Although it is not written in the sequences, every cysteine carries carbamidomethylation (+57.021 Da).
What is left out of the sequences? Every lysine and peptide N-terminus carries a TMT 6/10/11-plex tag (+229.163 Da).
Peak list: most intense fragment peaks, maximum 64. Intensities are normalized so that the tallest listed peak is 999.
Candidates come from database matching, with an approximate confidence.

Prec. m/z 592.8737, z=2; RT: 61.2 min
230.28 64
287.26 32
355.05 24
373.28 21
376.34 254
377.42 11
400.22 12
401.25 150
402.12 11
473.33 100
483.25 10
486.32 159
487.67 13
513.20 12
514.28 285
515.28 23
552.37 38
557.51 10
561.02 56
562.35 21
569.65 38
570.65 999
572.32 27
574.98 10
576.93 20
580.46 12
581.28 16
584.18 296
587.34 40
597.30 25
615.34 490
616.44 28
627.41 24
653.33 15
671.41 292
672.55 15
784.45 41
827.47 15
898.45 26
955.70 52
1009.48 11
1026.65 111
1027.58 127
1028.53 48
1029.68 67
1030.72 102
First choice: GNITPPK
Match probability: 99%
Alternative assignments: none found
Modifications: only the fixed ones | Elemental formula: C48[13C]8H95N11[15N]2O14 | Monoisotopic mass: 1183.7331 Da | Backbone bonds with an ion: 6 of 6 | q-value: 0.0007 | Measured neutral mass: 1183.733 Da
Matched peaks:
615.34  b4
584.18  p-H2O++
671.41  y4
514.28  b3
376.34  y1
486.32  a3
401.25  b2
473.33  y2
784.45  y5
587.34  a4
552.37  y3-H2O
287.26  b1
616.44  b4 iso1
898.45  y6
597.30  b4-H2O
515.28  b3 iso1
373.28  a2
672.55  y4 iso1
377.42  y1 iso1
402.12  b2 iso1

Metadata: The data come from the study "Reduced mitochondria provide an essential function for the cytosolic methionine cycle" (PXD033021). The sample comes from Paratrimastix pyriformis. Sample conditions: material: cells; tmt channels: differential centrifugation subcellular fractions (LOPIT). Protease: trypsin. Recorded with CID fragmentation (instrument: Orbitrap Fusion). Expect fragment mass errors of up to 0.5 m/z.